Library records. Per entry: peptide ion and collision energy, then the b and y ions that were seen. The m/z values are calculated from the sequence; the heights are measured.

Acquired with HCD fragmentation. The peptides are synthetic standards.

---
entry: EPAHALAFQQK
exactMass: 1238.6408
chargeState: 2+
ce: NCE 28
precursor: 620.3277
mass: [1093.5425,1013.5527,965.4839,942.5156,837.4254,805.4567,734.4196,621.3355,619.3198,555.8063,550.2984,507.2800,506.2358,471.7614,435.1987,403.2299,275.1714,147.1128]
rel_int: [14,23,18,23,14,100,73,50,14,50,23,36,23,64,23,18,27,41]
ann: ["b10","y9","b9","y8","b8","y7","y6","y5","b6","y10++","y4","y9++","b5","y8++","b4","y3","y2","y1"]

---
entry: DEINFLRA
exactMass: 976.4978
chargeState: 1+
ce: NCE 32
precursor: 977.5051
mass: [888.4574,862.4781,733.4355,732.3563,620.3515,619.2722,506.3085,472.2038,359.2401,358.1609,246.1561,245.0768]
rel_int: [25,100,48,7,4,34,8,33,7,20,8,28]
ann: ["b7","y7","y6","b6","y5","b5","y4","b4","y3","b3","y2","b2"]

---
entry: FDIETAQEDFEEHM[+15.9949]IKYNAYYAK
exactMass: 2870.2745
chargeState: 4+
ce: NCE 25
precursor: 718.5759
mass: [1248.5548,1184.0336,1133.5096,1097.9911,1049.4421,1033.9618,969.4406,911.9271,909.0636,908.7427,892.4199,870.4003,838.3929,832.7056,805.3727,789.6915,773.8716,756.0089,732.3298,729.3566,709.3503,689.6437,677.3141,608.2872,606.2770,567.3031,505.2293,381.2133,376.1867,263.1026,147.1128]
rel_int: [6,18,12,13,2,27,17,8,48,33,4,84,11,76,6,100,6,38,22,2,9,12,6,8,9,3,19,2,22,74,6]
ann: ["y20++","y19++","y18++","y17++","b9","y16++","y15++","y14++","b22+++","y22+++","y7","y21+++","y13++","y20+++","b7","y19+++","y12++","y18+++","y17+++","y6","y11++","y16+++","b6","y14+++","b5","y9++","b4","y3","b3","b2","y1"]

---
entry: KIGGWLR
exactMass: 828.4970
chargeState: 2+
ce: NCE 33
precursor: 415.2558
mass: [701.4093,588.3253,531.3038,474.2823,288.2030,242.1863,175.1190]
rel_int: [52,100,4,1,2,4,14]
ann: ["y6","y5","y4","y3","y2","b2","y1"]

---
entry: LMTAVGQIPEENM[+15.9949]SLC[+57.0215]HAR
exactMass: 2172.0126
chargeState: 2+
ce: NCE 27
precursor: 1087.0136
mass: [1657.7421,1600.7206,1472.6621,1359.5780,1262.5253,1133.4827,1004.4401,890.3971,878.9089,829.3747,814.4492,743.3617,736.8347,701.3651,680.2927,656.3297,573.3065,543.2456,516.2850,417.2166,383.2150,346.1795,246.1561,245.1318,175.1190]
rel_int: [17,4,12,100,2,3,4,3,6,6,12,5,2,16,9,3,3,5,7,7,4,4,3,4,3]
ann: ["y14","y13","y12","y11","y10","y9","y8","y7","y15++","y14++","b8","y6","y12++","b7","y11++","y5","b6","y4","b5","b4","y3","b3","y2","b2","y1"]

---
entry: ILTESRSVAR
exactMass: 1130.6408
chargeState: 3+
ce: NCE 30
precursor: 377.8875
mass: [509.7856,453.2436,432.2565,402.7198,345.2245,338.1985,246.1561,227.1754,175.1190]
rel_int: [79,100,6,6,1,34,2,4,17]
ann: ["y9++","y8++","y4","y7++","y3","y6++","y2","b2","y1"]

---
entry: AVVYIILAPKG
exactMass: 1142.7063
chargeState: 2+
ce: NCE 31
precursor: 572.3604
mass: [973.6081,874.5397,711.4763,659.4127,598.3923,546.3286,485.3082,433.2445,372.2242,356.2418,301.1870,270.1812,204.1343,171.1128]
rel_int: [46,68,52,5,50,9,30,15,50,1,99,46,12,100]
ann: ["y9","y8","y7","b6","y6","b5","y5","b4","y4","y7++","y3","b3","y2","b2"]

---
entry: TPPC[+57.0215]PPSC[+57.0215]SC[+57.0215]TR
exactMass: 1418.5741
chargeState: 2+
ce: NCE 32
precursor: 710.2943
mass: [1221.4810,1124.4281,964.3975,867.3447,770.2920,659.7705,611.2441,562.7177,482.7024,456.1911,434.1760,199.1077,175.1190]
rel_int: [100,19,91,15,6,93,15,5,60,13,8,30,5]
ann: ["y10","y9","y8","y7","y6","y11++","y10++","y9++","y8++","b4","y7++","b2","y1"]

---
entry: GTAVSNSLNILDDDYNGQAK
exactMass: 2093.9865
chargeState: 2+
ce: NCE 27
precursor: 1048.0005
mass: [1766.8191,1749.7926,1692.7711,1679.7871,1565.7441,1478.7122,1415.6649,1365.6281,1300.6379,1251.5852,1185.6110,1138.5011,1070.5841,1025.4170,968.9660,957.5000,933.4474,910.3901,883.9132,844.4159,795.3632,730.3730,680.3362,617.2889,530.2569,517.2729,416.2140,403.2299,346.2085,329.1819,230.1135,218.1499,147.1128]
rel_int: [25,5,1,14,21,22,1,56,1,33,2,100,5,56,1,16,3,22,3,5,14,5,13,6,3,10,8,12,3,14,13,10,5]
ann: ["y16","b17","b16","y15","y14","y13","b14","y12","b13","y11","b12","y10","b11","y9","y18++","b10","y17++","y8","y16++","b9","y7","b8","y6","b7","b6","y5","b5","y4","y3","b4","b3","y2","y1"]